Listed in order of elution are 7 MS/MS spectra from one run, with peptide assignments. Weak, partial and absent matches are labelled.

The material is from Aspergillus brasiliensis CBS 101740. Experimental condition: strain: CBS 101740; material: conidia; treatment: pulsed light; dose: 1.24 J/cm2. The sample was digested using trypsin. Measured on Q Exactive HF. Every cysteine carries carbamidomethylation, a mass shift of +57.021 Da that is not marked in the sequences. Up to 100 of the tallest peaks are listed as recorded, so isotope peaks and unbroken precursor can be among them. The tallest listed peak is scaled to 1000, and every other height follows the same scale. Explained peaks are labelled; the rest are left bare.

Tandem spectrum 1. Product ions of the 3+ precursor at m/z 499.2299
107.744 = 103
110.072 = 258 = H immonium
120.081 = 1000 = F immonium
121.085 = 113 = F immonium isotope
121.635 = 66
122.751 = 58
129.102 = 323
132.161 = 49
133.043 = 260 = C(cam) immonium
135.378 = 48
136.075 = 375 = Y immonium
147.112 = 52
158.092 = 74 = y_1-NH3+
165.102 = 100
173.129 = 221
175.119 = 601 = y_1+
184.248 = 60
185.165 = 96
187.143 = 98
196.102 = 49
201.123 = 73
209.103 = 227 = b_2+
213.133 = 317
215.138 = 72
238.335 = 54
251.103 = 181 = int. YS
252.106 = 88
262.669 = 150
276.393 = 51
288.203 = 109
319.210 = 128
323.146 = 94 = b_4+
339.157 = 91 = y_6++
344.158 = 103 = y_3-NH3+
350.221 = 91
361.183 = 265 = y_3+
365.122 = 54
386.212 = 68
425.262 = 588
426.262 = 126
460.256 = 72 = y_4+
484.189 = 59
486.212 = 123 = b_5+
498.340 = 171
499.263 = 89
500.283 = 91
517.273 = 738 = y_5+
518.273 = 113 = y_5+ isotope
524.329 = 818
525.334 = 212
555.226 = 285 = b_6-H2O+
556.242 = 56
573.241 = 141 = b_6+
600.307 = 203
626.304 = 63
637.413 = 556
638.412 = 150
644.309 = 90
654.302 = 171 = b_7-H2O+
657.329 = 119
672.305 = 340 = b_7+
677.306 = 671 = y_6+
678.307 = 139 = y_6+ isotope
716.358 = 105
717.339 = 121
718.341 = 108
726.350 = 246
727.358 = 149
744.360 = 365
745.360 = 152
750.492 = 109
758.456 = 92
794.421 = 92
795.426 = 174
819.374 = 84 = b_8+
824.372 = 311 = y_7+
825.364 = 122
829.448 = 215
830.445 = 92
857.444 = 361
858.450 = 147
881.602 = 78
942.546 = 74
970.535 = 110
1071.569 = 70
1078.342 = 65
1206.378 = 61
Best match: AHGGYSVFCGVGER
Confidence in the match: very high, 99%
Likely co-fragmented peptide: TRQVDGSLLVHIR [z=3] - y_2+ 288.203, b_3+ 386.212, y_3+ 425.262, y_4+ 524.329, b_5+ 600.307, y_5+ 637.413, b_6+ 657.329, b_7+ 744.360, b_8+ 857.444, b_9+ 970.535

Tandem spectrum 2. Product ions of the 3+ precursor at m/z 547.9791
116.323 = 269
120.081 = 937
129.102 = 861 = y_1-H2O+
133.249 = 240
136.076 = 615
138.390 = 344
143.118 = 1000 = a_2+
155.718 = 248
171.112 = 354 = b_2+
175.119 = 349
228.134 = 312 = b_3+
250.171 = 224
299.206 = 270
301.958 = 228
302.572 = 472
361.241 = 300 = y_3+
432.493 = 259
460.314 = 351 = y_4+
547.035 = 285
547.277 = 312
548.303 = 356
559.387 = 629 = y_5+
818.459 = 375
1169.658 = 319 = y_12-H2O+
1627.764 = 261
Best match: AVGVQATENGGVVVITK
Confidence in the match: high, 90%

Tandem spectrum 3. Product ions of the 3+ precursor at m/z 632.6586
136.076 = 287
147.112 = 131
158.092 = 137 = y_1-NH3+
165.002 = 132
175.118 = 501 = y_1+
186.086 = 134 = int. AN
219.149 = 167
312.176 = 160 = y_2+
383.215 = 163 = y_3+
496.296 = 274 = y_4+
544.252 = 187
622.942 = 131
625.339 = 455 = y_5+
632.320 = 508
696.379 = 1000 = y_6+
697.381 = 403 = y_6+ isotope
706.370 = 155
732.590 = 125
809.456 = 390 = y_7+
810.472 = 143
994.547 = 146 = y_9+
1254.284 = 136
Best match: TPGETPFTANALAELAHR
Confidence in the match: high, 90%

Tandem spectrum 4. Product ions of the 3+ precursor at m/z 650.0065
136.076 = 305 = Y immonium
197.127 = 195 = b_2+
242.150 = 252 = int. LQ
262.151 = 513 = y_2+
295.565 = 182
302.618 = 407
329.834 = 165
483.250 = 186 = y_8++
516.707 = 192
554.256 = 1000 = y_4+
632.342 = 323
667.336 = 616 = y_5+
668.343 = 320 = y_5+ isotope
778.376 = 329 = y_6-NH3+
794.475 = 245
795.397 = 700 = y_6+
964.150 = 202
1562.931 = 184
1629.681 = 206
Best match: VPVLQDTETGIQIYESR
Confidence in the match: high, 90%

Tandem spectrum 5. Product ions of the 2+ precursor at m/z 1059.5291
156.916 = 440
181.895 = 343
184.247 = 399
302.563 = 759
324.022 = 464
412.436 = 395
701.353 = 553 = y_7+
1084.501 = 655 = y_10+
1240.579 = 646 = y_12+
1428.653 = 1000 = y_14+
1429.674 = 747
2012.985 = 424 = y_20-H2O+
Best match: SIAFSAISTGVYGYPSEAAAR
Confidence in the match: low, 60%

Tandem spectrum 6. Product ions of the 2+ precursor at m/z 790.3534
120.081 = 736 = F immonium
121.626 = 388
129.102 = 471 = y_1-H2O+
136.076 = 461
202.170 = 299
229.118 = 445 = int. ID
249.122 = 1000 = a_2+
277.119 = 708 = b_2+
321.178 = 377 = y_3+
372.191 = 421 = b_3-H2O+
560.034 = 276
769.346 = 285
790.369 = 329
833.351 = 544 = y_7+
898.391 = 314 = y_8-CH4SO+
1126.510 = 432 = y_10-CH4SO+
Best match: EFIDLEAM[Oxidation]FM[Oxidation]SSK
Confidence in the match: high, 90%

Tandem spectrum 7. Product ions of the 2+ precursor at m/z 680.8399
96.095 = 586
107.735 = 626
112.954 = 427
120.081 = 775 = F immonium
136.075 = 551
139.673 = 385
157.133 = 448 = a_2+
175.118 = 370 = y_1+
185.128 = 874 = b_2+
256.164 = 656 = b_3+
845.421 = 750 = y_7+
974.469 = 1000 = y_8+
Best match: IAAMEAFASFFR
Confidence in the match: high, 90%